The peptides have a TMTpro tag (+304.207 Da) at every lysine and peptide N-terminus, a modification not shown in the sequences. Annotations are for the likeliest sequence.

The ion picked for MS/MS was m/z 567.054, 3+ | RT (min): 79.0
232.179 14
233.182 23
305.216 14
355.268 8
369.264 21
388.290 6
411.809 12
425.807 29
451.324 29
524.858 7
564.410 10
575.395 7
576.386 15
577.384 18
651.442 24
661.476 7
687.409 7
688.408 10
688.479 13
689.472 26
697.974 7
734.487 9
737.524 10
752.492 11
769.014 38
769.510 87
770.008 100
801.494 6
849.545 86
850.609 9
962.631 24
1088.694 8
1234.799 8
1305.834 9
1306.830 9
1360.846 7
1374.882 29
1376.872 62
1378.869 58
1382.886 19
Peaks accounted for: 849.545 (y5), 451.324 (y1), 425.807 (b2^2+), 962.631 (y6), 651.442 (y3), 369.264 (b1^2+), 305.216 (cleaved tag), 752.492 (y4), 564.410 (y2), 737.524 (b1), 734.487 (y4-18), 850.609 (b2), 524.858 (b4^2+)
Best hit: KLPTSLK
Certainty: 99%
Chemical formula: C60[13C]21H142N12[15N]6O19; Calculated mass: 1698.1225 Da; Explained intensity: 32%; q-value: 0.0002; Source protein: Tyrosine-protein kinase BAZ1B (Baz1b, Q9Z277); Taxon: Mus musculus; Residues whose order the peaks leave open: none

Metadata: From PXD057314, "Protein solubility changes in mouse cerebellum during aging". Taxon: Mus musculus. The study examines how protein solubility in mouse cerebellum changes with age, profiling soluble and insoluble (insolubilome) tissue fractions. Samples were pooled in one 18-plex TMT set, and each run is one basic pH reverse phase fraction of that pooled mix. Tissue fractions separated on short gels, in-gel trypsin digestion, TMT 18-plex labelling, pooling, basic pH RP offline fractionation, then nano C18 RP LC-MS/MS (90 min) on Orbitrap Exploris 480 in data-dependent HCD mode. The sample: run type: fraction series; material: cerebellum; fraction: 42. For digestion, trypsin was used. Setup: Orbitrap Exploris 480, HCD.